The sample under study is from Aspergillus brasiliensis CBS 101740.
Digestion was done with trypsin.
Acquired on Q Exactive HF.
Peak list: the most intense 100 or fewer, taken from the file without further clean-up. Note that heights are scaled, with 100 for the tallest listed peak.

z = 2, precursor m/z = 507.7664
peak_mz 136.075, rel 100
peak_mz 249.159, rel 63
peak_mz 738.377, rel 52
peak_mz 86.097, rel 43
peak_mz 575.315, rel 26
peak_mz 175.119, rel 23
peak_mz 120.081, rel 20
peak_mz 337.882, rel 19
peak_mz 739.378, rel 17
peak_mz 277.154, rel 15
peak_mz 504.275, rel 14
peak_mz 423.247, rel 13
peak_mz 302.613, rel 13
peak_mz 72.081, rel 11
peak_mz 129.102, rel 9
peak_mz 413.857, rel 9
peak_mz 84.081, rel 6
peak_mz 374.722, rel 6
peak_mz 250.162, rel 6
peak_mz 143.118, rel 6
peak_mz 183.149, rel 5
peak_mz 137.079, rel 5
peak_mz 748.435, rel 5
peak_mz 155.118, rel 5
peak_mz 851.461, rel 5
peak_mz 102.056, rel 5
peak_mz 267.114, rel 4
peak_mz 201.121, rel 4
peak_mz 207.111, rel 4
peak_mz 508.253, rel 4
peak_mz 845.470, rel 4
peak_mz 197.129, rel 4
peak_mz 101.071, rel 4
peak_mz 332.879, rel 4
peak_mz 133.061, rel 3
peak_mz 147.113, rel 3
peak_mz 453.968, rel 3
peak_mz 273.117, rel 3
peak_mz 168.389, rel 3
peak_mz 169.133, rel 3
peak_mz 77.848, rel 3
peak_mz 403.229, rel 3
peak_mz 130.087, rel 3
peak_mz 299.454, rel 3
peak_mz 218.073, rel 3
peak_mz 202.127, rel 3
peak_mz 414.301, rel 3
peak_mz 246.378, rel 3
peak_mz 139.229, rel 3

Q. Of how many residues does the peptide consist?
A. A total of 8 residues.

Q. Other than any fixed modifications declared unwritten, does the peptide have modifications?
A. Modifications to report: none.

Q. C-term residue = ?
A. R, that is, arginine.

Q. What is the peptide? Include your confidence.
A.
  YLYATLDR, 99%

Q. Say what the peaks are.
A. immonium L/I at 86.097 | immonium Y at 136.075 | immonium Y isotope at 137.079 | y1 at 175.119 | a2 at 249.159 | a2 isotope at 250.162 | y2-NH3 at 273.117 | b2 at 277.154 | y3 at 403.229 | y4 at 504.275 | y5 at 575.315 | y6 at 738.377 | y6 isotope at 739.378 | y7 at 851.461

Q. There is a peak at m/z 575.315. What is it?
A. The peak at m/z 575.315 belongs to y5, i.e. the last 5 residues (ATLDR), charge 1+.

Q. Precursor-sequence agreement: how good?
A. Theoretical m/z 507.7664; mass error +0.1 ppm.